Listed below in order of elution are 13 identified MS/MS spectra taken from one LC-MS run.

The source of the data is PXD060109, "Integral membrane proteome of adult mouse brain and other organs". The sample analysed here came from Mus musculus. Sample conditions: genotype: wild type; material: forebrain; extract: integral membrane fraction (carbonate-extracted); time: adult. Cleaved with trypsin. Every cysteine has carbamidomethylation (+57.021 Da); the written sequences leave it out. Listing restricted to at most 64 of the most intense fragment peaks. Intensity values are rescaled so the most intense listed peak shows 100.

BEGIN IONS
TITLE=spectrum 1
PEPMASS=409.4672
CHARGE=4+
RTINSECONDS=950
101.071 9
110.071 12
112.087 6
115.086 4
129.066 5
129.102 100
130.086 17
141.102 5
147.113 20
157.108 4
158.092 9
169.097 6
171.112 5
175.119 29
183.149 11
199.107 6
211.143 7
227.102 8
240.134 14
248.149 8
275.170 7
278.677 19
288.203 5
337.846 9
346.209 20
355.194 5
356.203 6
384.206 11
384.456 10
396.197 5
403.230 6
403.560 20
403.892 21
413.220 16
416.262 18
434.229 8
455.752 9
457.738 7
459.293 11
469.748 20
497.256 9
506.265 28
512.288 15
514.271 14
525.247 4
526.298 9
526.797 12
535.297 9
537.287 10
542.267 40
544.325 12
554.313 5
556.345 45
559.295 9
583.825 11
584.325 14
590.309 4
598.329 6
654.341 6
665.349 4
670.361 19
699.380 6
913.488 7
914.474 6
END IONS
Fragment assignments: 147.113: y1+ | 413.220: y3+ | 598.329: y5+ | 699.380: y6+ | 914.474: y9+ | 457.738: y9++ | 506.265: y10++ | 337.846: y10+++ | 590.309: y12++ | 384.206: y15++++ | 199.107: b2+ | 129.102: y1-H2O+ | 130.086: y1-NH3+ | 497.256: y10-H2O++ | 171.112: a2+ | 110.071: imm H | 384.456: y15++++ isotope
Rank 1: TPEKPAPGSATGKHEK
How sure: 99%
Backbone bonds with an ion: 9 of 15; Organism: Mus musculus
Another precursor seems to contribute: RAQGEKPLAGAK [z=3] - 275.170: y3+ | 346.209: y4+ | 356.203: b3+ | 459.293: y5+ | 542.267: b5+ | 556.345: y6+ | 670.361: b6+

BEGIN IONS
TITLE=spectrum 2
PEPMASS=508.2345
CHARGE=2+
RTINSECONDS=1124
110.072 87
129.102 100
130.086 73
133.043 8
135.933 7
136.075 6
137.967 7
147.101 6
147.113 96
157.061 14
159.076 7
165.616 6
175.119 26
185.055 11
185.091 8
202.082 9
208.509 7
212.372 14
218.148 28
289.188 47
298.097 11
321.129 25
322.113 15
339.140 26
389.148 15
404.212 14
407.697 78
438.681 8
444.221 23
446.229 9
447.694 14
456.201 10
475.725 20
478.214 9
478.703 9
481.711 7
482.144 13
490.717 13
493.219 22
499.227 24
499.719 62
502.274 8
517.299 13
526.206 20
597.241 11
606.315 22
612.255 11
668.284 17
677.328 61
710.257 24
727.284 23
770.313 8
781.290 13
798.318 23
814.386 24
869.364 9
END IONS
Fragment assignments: 147.113: y1+ | 218.148: y2+ | 289.188: y3+ | 404.212: y4+ | 517.299: y5+ | 677.328: y6+ | 814.386: y7+ | 407.697: y7++ | 202.082: b2+ | 339.140: b3+ | 612.255: b5+ | 727.284: b6+ | 798.318: b7+ | 869.364: b8+ | 129.102: y1-H2O+ | 130.086: y1-NH3+ | 456.201: y8-NH3++ | 185.055: b2-NH3+ | 321.129: b3-H2O+ | 322.113: b3-NH3+ | 482.144: b4-NH3+ | 710.257: b6-NH3+ | 781.290: b7-NH3+ | 499.227: parent-H2O++ | 499.719: parent-NH3++ | 298.097: HC internal | 389.148: CLD internal | 526.206: HCLD internal | 110.072: imm H | 133.043: imm C(cam)
Rank 1: SNHCLDAAK
How sure: 99%
Backbone bonds with an ion: 7 of 8; Organism: Mus musculus

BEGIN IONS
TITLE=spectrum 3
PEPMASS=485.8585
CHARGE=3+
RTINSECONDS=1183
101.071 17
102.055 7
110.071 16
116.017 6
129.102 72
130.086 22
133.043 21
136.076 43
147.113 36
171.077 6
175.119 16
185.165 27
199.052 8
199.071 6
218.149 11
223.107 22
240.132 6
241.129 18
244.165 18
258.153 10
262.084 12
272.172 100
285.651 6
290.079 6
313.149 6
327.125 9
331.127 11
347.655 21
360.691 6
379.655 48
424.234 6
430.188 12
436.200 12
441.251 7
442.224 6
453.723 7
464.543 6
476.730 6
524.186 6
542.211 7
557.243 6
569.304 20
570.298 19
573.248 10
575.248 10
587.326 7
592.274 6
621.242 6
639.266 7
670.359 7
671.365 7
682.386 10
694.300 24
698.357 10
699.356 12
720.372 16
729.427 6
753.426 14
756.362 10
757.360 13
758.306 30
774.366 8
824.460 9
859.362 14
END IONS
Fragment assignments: 147.113: y1+ | 573.248: y4+ | 758.306: y6+ | 859.362: y7+ | 430.188: y7++ | 290.079: b2+ | 129.102: y1-H2O+ | 130.086: y1-NH3+ | 639.266: y11-H2O++ | 133.043: a1+ | 262.084: a2+ | 101.071: imm Q | 102.055: imm E | 110.071: imm H | 136.076: imm Y
Rank 1: CESGYTGQHCEK
How sure: 90%
Backbone bonds with an ion: 5 of 11; Organism: Mus musculus

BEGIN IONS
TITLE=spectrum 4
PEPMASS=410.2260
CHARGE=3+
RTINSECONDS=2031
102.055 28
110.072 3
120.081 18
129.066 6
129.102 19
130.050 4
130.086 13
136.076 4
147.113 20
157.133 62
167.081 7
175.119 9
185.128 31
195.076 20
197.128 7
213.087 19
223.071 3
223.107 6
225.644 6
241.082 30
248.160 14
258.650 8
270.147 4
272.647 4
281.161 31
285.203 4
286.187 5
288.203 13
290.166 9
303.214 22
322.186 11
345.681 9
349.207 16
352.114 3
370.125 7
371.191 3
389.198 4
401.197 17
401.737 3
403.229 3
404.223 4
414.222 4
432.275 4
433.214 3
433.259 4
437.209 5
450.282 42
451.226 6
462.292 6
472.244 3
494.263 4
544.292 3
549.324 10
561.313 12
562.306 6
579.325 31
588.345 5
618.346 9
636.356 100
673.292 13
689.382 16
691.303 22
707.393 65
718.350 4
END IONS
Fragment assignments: 175.119: y1+ | 288.203: y2+ | 403.229: y3+ | 588.345: y5+ | 494.263: y9++ | 414.222: y7-H2O++ | 404.223: parent-H2O+++ | 102.055: imm E
Rank 1: QLAAEQGKDIR
How sure: 90%
Backbone bonds with an ion: 5 of 10; Organism: Mus musculus

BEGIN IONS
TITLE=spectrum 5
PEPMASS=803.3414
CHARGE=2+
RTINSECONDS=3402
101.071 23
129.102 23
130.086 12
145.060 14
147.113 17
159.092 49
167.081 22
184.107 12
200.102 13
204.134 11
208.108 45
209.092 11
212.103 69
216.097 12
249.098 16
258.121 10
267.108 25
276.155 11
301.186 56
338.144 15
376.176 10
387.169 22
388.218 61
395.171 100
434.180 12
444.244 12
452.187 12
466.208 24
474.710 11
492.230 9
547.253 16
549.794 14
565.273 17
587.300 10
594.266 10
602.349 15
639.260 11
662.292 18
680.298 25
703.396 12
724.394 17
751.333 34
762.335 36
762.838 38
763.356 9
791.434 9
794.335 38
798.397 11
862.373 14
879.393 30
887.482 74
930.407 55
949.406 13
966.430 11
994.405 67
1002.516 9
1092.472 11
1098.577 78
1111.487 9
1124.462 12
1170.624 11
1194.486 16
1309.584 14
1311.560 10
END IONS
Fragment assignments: 147.113: y1+ | 276.155: y2+ | 492.230: y4+ | 639.260: y5+ | 994.405: y8+ | 1194.486: y10+ | 129.102: y1-H2O+ | 130.086: y1-NH3+ | 930.407: y8-CH4SO+ | 208.108: b2-H2O+ | 209.092: b2-NH3+ | 395.171: b3-NH3+ | 466.208: b4-NH3+ | 594.266: b5-H2O+ | 949.406: b8-H2O+ | 101.071: a1+ | 794.335: parent-H2O++ | 387.169: WAE internal | 159.092: imm W
Rank 1: QPWAEPEEM[+15.9949]SEEK
How sure: 99%
Backbone bonds with an ion: 6 of 12; Organism: Mus musculus
Another precursor seems to contribute: EHANIDAQSGSQAPNPSTTISPGK [z=3] - 204.134: y2+ | 267.108: b2+ | 301.186: y3+ | 338.144: b3+ | 388.218: y4+ | 452.187: b4+ | 565.273: b5+ | 602.349: y6+ | 680.298: b6+ | 703.396: y7+ | 751.333: b7+ | 879.393: b8+ | 887.482: y9+ | 966.430: b9+ | 1098.577: y11+ | 1309.584: b13+

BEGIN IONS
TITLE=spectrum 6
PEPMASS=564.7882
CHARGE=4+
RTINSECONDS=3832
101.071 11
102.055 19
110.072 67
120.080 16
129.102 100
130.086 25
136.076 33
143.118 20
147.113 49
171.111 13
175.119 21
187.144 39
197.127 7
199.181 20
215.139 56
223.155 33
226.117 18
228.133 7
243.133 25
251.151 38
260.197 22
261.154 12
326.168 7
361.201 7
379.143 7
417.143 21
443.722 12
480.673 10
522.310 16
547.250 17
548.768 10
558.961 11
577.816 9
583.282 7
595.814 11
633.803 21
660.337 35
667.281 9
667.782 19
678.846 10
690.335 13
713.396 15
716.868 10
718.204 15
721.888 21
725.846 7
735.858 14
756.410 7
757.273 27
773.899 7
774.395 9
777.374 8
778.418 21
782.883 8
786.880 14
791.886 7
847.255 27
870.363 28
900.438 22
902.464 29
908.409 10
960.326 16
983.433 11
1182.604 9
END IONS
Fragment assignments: 147.113: y1+ | 260.197: y2+ | 577.816: y9++ | 678.846: y11++ | 735.858: y12++ | 243.133: b2+ | 900.438: b8+ | 129.102: y1-H2O+ | 130.086: y1-NH3+ | 326.168: b3-H2O+ | 215.139: a2+ | 101.071: imm Q | 102.055: imm E | 110.072: imm H
Rank 1: LETLSNQNSDCKQHIEVLK
How sure: 90%
Backbone bonds with an ion: 6 of 18; Organism: Mus musculus

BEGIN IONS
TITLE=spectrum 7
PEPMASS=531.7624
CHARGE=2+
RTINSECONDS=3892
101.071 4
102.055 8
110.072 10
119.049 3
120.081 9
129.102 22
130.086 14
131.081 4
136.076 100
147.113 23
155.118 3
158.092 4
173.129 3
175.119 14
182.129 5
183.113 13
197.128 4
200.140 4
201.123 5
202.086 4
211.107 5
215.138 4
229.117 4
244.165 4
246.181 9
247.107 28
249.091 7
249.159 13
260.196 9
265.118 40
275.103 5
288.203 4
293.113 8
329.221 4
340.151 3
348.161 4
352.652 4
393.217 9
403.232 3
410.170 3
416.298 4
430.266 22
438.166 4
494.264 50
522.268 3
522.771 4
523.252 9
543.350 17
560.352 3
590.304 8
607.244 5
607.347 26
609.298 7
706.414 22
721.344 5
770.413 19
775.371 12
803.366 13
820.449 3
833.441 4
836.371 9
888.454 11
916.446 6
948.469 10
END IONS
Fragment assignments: 147.113: y1+ | 246.181: y2+ | 393.217: y3+ | 494.264: y4+ | 607.347: y5+ | 770.413: y6+ | 293.113: b2+ | 129.102: y1-H2O+ | 130.086: y1-NH3+ | 329.221: y3-CH4SO+ | 430.266: y4-CH4SO+ | 543.350: y5-CH4SO+ | 706.414: y6-CH4SO+ | 916.446: y7-NH3+ | 275.103: b2-H2O+ | 438.166: b3-H2O+ | 102.055: a1+ | 265.118: a2+ | 523.252: parent-NH3++ | 197.128: IT-H2O internal | 215.138: IT internal | 249.091: TM[+15.9949] internal | 348.161: TM[+15.9949]V internal | 136.076: imm Y
Rank 1: EYYITM[+15.9949]VK
How sure: 99%
Backbone bonds with an ion: 6 of 7

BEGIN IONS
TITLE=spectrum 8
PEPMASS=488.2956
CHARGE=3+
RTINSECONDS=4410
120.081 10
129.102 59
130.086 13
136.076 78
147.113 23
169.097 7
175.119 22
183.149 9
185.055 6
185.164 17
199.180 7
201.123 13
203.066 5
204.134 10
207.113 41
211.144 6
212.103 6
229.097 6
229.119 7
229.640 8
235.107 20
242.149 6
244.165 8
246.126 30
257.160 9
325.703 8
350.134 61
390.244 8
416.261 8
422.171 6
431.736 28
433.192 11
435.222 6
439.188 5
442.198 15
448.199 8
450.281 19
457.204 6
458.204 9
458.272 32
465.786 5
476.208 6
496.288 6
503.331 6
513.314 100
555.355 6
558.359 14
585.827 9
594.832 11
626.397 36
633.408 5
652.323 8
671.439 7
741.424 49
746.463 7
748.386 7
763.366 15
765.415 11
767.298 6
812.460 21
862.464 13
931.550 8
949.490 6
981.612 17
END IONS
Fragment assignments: 147.113: y1+ | 204.134: y2+ | 558.359: y5+ | 671.439: y6+ | 981.612: y9+ | 555.355: y10++ | 626.397: y12++ | 450.281: y13+++ | 212.103: b3+ | 129.102: y1-H2O+ | 130.086: y1-NH3+
Rank 1: GGPAAKPNVILQIGK
How sure: 90%
Backbone bonds with an ion: 8 of 14; Organism: Mus musculus

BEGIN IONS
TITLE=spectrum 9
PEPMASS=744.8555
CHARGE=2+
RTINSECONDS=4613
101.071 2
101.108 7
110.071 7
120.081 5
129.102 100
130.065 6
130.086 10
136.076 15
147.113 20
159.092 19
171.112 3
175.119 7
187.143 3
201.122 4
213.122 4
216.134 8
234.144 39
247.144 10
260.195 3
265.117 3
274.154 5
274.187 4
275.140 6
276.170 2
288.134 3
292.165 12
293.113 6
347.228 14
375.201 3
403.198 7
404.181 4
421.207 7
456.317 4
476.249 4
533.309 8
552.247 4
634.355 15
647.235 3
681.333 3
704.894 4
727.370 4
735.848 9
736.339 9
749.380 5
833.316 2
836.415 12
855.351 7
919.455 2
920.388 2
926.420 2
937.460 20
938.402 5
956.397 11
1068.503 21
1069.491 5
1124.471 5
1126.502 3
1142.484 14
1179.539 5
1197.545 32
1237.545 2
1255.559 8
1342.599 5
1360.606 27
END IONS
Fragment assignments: 147.113: y1+ | 234.144: y2+ | 347.228: y3+ | 533.309: y4+ | 634.355: y5+ | 749.380: y6+ | 836.415: y7+ | 937.460: y8+ | 1068.503: y9+ | 1197.545: y10+ | 1360.606: y11+ | 292.165: b2+ | 421.207: b3+ | 552.247: b4+ | 855.351: b7+ | 956.397: b8+ | 1142.484: b9+ | 1255.559: b10+ | 1342.599: b11+ | 129.102: y1-H2O+ | 130.086: y1-NH3+ | 216.134: y2-H2O+ | 919.455: y8-H2O+ | 1179.539: y10-H2O+ | 274.154: b2-H2O+ | 275.140: b2-NH3+ | 403.198: b3-H2O+ | 404.181: b3-NH3+ | 938.402: b8-H2O+ | 1124.471: b9-H2O+ | 1237.545: b10-H2O+ | 101.108: a1+ | 735.848: parent-H2O++ | 736.339: parent-NH3++ | 201.122: LS internal | 265.117: YE-CO internal | 288.134: TW internal | 293.113: YE internal | 136.076: imm Y | 159.092: imm W
Rank 1: KYEMTSDTWLSK
How sure: 99%
Backbone bonds with an ion: 11 of 11; Organism: Mus musculus

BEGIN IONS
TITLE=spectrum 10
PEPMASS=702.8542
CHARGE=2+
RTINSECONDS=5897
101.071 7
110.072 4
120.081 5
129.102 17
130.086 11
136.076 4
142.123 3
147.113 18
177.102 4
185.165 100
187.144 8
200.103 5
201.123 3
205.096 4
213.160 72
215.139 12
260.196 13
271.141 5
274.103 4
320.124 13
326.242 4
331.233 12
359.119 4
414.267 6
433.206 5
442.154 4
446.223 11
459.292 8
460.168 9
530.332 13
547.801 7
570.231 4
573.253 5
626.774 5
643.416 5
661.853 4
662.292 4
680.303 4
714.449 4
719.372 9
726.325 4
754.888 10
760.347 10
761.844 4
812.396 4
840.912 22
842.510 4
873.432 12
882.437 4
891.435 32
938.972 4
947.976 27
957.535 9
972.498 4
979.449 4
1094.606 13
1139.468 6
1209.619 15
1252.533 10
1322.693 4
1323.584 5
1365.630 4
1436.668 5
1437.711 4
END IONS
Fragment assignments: 147.113: y1+ | 446.223: y4+ | 760.347: y7+ | 873.432: y8+ | 972.498: y9+ | 205.096: b2+ | 320.124: b3+ | 433.206: b4+ | 129.102: y1-H2O+ | 130.086: y1-NH3+ | 177.102: a2+ | 101.071: imm Q | 120.081: imm F
Rank 1: GFDLVLGEQPSDK
How sure: 90%
Backbone bonds with an ion: 7 of 12; Organism: Mus musculus

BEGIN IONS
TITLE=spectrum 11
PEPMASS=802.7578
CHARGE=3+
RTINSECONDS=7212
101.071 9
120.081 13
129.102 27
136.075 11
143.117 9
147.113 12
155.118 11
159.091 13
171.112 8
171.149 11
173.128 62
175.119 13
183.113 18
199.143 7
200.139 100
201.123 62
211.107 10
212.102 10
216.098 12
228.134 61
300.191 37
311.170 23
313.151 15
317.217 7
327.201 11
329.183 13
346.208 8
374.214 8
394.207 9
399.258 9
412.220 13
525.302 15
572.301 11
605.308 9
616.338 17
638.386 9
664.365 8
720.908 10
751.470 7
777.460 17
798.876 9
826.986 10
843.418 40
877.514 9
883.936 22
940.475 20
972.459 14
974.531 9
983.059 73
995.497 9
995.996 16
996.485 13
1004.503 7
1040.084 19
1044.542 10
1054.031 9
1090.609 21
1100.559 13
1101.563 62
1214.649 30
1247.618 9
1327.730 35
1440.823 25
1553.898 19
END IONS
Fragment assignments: 147.113: y1+ | 346.208: y3+ | 572.301: y5+ | 843.418: y8+ | 972.459: y9+ | 1100.559: y10+ | 1247.618: y11+ | 798.876: y14++ | 883.936: y16++ | 940.475: y17++ | 1004.503: y18++ | 1054.031: y19++ | 201.123: b2+ | 300.191: b3+ | 399.258: b4+ | 129.102: y1-H2O+ | 329.183: y3-NH3+ | 995.497: y18-H2O++ | 995.996: y18-NH3++ | 183.113: b2-H2O+ | 173.128: a2+ | 327.201: VVQ internal | 101.071: imm Q | 120.081: imm F | 136.075: imm Y
Rank 1: SIVVQIGIADYFKEPSSPEAQK
How sure: 99%
Backbone bonds with an ion: 13 of 21; Organism: Mus musculus

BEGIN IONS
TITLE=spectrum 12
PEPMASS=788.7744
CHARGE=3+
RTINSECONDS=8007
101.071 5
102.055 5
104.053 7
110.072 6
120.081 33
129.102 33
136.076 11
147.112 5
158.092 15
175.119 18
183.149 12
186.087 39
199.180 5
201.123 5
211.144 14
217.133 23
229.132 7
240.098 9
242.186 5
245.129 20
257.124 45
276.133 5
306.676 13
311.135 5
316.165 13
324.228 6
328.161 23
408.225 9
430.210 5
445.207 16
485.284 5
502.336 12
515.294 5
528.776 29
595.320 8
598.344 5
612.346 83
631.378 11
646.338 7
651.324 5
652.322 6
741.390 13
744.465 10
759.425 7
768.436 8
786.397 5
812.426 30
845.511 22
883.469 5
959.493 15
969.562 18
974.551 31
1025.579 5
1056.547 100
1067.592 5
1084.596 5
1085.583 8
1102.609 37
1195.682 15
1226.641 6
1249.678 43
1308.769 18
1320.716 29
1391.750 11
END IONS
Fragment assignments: 175.119: y1+ | 515.294: y5+ | 612.346: y6+ | 306.676: y6++ | 741.390: y7+ | 812.426: y8+ | 959.493: y9+ | 1056.547: y10+ | 528.776: y10++ | 242.186: b2+ | 1025.579: b11+ | 1195.682: b13+ | 598.344: b13++ | 1308.769: b14+ | 158.092: y1-NH3+ | 595.320: y6-NH3+ | 768.436: b16-NH3++ | 183.149: IP-CO internal | 211.144: IP internal | 217.133: PF-CO internal | 245.129: PF internal | 316.165: PFA internal | 408.225: PGGPV internal | 445.207: PFAE internal | 102.055: imm E | 120.081: imm F
Rank 1: LKAPGGPVSAFLGIPFAEPPVGSR
How sure: 90%
Backbone bonds with an ion: 10 of 23; Organism: Mus musculus

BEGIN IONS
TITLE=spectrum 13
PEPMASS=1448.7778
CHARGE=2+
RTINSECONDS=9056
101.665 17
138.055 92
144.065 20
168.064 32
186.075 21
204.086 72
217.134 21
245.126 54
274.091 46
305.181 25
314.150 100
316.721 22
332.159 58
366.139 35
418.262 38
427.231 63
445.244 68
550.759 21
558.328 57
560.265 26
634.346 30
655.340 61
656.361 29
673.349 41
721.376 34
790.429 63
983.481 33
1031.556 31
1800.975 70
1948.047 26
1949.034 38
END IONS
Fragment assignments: 305.181: y3+ | 418.262: y4+ | 634.346: y6+ | 790.429: y8+ | 1031.556: y10+ | 1800.975: y17+ | 1948.047: y18+ | 560.265: b5+ | 673.349: b6+ | 655.340: b6-H2O+ | 314.150: PFS-H2O internal | 332.159: PFS internal | 445.244: IPFS internal | 558.328: PFSII internal
Rank 1: DIPFSIIYFPLFANLNQLGVSELTGK
How sure: 90%
Backbone bonds with an ion: 9 of 25; Organism: Mus musculus